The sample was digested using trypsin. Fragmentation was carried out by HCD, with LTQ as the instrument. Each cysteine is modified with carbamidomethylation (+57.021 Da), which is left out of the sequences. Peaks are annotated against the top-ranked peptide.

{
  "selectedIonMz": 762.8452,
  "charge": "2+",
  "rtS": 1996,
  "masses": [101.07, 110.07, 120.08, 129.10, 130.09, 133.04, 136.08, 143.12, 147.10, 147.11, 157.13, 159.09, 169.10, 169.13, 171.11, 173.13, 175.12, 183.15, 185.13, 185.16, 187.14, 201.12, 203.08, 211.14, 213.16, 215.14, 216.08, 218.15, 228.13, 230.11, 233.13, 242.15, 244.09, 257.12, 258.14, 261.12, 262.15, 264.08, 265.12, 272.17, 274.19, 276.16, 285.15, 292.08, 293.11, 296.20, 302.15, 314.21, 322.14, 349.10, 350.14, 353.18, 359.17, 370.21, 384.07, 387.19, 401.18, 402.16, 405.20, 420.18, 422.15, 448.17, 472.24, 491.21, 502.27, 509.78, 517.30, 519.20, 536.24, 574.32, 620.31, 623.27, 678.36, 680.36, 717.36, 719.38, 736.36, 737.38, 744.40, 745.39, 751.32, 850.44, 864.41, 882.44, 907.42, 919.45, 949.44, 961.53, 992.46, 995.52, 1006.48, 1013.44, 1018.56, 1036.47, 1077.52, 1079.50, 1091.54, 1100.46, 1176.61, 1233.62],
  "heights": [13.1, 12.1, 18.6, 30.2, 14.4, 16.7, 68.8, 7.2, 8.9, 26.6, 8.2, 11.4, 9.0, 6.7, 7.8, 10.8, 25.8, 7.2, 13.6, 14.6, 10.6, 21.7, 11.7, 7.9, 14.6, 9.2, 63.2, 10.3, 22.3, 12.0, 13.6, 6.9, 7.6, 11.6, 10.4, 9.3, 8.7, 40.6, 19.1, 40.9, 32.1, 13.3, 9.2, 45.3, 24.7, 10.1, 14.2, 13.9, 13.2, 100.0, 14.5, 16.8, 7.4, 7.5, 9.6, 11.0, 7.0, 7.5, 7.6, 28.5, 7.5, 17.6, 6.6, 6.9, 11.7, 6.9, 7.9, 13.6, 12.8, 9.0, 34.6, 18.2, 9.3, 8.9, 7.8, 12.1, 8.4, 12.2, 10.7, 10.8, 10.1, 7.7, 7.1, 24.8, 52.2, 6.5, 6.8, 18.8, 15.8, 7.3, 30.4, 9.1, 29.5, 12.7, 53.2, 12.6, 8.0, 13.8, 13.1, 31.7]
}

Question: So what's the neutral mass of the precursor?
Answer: 1523.676 Da = 2 × (m/z − 1.00728).

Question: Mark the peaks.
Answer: y1 +K (147.11); y2 +E (276.16); y3 +E (405.20); y4 +M (536.24); y5 +S (623.27); y6 +L (736.36); y8 +GN (907.42); y9 +V (1006.48); y10 +A (1077.52); y12 +GV (1233.62); b2 +CM (292.08); b3 +G (349.10); b4 +V (448.17); b5 +A (519.20); y1-18 (129.10); y1-17 (130.09); y2-18 (258.14); y3-18 (387.19); a1 (133.04); a2 (264.08); a4 (420.18); a5 (491.21); internal-GVA (228.13); internal-GNL (285.15); internal-MGVA (359.17)

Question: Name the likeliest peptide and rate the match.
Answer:
1. CMGVAVGNLSMEEK 99%